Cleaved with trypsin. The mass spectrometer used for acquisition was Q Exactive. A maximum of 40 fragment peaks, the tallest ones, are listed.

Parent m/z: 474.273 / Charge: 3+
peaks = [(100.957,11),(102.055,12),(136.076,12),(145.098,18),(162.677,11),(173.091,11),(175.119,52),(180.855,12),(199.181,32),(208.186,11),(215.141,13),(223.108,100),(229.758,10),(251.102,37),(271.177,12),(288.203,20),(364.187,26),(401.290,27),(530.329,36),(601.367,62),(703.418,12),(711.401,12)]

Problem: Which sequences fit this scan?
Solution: SYLIEITAEILR 0.99

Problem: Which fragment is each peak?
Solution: y1 (175.119), y2 (288.203), y3 (401.290), y4 (530.329), y5 (601.367), b2 (251.102), b3 (364.187), y2-NH3 (271.177), a2 (223.108), internal-TA-CO (145.098), internal-TA (173.091), internal-IT (215.141), imm. E (102.055), imm. Y (136.076)

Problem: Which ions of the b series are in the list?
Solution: b2 and b3.

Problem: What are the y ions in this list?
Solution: y1, y2, y3, y4 and y5.

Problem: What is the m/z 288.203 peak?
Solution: The ion y2 gives the peak at m/z 288.203; it corresponds to the last 2 residues (LR), charge 1+.

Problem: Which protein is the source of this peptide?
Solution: 6-phosphogluconate dehydrogenase, NAD(+)-dependent, decarboxylating (gntZ, P12013), residues 227 to 238.